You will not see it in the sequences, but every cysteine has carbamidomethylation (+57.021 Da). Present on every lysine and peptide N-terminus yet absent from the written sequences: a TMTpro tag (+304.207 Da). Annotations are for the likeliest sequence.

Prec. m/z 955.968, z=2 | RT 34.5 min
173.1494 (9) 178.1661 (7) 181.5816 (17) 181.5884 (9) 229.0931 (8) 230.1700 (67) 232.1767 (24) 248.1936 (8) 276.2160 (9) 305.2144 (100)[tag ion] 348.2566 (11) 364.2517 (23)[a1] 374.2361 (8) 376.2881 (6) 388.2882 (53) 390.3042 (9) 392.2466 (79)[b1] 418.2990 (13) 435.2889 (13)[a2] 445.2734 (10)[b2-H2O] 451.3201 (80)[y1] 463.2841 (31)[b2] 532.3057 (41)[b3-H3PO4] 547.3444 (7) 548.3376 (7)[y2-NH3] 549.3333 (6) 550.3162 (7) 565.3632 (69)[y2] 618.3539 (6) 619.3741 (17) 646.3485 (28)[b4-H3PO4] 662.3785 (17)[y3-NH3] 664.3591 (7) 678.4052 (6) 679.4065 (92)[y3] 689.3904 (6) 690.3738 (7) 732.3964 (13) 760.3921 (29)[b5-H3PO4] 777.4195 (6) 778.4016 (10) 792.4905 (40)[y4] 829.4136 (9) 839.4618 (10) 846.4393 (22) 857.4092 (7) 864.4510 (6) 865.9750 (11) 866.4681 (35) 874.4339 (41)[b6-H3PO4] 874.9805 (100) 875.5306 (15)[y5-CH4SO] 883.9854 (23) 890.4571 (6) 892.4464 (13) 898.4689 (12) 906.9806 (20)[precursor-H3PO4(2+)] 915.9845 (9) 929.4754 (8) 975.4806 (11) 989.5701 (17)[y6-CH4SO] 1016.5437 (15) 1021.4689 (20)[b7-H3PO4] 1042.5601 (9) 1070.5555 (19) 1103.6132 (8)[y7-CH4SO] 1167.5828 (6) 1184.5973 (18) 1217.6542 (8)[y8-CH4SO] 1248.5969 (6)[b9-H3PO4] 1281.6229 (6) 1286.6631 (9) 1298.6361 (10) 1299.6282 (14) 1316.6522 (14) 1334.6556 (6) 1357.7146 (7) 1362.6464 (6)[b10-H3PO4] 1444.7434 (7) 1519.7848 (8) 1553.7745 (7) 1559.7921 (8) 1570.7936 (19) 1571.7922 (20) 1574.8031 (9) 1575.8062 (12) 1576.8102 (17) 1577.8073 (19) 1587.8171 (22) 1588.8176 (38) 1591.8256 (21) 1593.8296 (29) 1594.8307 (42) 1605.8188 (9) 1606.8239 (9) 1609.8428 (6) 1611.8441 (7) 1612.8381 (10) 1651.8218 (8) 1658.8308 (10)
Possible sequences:
- SAS[+79.9663]NNNM[+15.9949]INNK [99%]
Chemical formula: C62[13C]14H130N19[15N]4O29PS
Monoisotopic mass: 1909.9214 Da
Intensity explained: 42%
Cleavages seen: 6 of 10
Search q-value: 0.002
Protein: Transcriptional coactivator ADA2 (PF3D7_1014600, Q8IJP9)
Species: Plasmodium falciparum
Neutral mass: 1909.921 Da
Order not shown by the fragments: S3-M7

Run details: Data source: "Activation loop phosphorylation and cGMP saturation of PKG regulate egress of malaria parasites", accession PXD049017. The sample was prepared from Plasmodium falciparum 3D7. Sample conditions: strain: 3D7; material: schizonts; treatment: compound 2 for 2 h then washout for 15 min; extract: phosphopeptides (SMOAC TiO2 and Fe-NTA), high pH reversed-phase fraction; tmt mix: PKG-GFP control, pkg T695A and pkg T695E lines (rapamycin treated), 3 biological x 2 technical replicates; fraction: 4. The protein sample was treated with trypsin for digestion. Recorded with HCD fragmentation (instrument: Orbitrap Eclipse).